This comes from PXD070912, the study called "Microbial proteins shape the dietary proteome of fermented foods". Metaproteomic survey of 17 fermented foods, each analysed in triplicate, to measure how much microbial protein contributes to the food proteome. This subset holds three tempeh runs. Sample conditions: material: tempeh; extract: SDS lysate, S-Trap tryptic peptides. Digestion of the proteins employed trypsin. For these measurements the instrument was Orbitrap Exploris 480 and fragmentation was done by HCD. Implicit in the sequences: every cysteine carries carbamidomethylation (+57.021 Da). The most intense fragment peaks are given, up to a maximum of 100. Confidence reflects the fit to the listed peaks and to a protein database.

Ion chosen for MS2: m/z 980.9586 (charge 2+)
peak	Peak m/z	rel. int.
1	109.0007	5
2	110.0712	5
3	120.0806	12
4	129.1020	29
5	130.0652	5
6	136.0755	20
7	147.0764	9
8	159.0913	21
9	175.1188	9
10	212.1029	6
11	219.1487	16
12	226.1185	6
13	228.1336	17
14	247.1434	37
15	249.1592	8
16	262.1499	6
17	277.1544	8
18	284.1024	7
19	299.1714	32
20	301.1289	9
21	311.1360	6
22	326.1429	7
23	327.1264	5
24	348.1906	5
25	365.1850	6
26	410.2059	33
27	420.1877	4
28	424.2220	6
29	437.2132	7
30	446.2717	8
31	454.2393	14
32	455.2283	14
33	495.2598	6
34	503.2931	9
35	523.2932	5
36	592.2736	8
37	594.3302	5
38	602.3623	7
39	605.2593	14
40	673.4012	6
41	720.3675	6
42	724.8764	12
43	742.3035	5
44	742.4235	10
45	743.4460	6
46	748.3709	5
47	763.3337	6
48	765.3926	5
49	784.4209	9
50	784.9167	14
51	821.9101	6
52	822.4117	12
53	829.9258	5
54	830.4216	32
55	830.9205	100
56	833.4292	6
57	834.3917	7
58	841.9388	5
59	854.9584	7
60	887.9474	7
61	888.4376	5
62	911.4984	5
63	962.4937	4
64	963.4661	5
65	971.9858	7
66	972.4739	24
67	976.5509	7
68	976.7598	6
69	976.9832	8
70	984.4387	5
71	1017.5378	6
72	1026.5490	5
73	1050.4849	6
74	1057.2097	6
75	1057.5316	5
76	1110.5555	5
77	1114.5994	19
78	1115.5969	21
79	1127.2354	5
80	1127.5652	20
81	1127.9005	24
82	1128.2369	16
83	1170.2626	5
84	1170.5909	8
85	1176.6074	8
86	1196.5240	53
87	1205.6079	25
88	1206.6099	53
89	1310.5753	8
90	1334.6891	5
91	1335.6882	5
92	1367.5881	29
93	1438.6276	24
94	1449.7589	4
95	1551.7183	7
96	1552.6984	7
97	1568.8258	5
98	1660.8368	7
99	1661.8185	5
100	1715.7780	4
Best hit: VFYLAGNPDIEHPETMQ (secure)
Modifications: none | Calculated mass: 1959.9037 Da | Cleavages seen: 9 of 16 | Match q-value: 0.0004 | Cleavage: one end was not made by the enzyme | Order not shown by the fragments: V1-F2, P8-D9, I10-H12, P13-M16
Fragment annotation: 110.0712 -> imm(H), 120.0806 -> imm(F), 136.0755 -> imm(Y), 147.0764 -> y1, 219.1487 -> a2, 247.1434 -> b2, 348.1906 -> YLA internal, 410.2059 -> b3, 424.2220 -> FYL internal, 495.2598 -> FYLA internal, 523.2932 -> b4, 592.2736 -> PDIEH internal, 594.3302 -> b5, 605.2593 -> y5, 748.3709 -> b7-NH3, 765.3926 -> b7, 984.4387 -> y8, 1196.5240 -> y10, 1310.5753 -> y11, 1367.5881 -> y12, 1438.6276 -> y13, 1551.7183 -> y14